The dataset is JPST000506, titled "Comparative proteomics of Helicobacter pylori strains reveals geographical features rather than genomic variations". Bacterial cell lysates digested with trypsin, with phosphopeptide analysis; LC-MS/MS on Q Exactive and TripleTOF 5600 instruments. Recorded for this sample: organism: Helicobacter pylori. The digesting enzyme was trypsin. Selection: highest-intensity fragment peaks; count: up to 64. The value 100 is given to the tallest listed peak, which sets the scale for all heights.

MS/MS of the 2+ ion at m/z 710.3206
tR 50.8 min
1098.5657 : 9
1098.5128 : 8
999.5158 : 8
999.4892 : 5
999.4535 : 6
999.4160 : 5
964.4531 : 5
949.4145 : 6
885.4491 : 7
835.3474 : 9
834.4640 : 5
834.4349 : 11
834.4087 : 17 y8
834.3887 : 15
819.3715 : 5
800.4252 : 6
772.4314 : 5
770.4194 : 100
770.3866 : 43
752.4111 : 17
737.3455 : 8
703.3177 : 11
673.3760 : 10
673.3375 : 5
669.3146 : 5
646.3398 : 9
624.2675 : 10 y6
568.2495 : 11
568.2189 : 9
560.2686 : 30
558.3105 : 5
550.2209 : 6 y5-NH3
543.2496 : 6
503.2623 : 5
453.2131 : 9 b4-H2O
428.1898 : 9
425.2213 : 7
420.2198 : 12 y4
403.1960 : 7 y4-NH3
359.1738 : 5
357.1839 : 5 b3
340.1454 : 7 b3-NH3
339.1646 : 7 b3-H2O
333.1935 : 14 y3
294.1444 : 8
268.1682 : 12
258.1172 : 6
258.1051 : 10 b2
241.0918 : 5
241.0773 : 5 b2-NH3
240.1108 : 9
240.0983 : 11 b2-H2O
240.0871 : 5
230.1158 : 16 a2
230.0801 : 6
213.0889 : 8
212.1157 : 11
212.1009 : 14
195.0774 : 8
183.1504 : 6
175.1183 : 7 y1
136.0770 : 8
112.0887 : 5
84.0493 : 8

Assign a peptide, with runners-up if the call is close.
QEVNDPLGM(+15.99)SGTR (0.99)

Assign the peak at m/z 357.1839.
It is b3 at m/z 357.1839: the first 3 residues (QEV), charge 1+.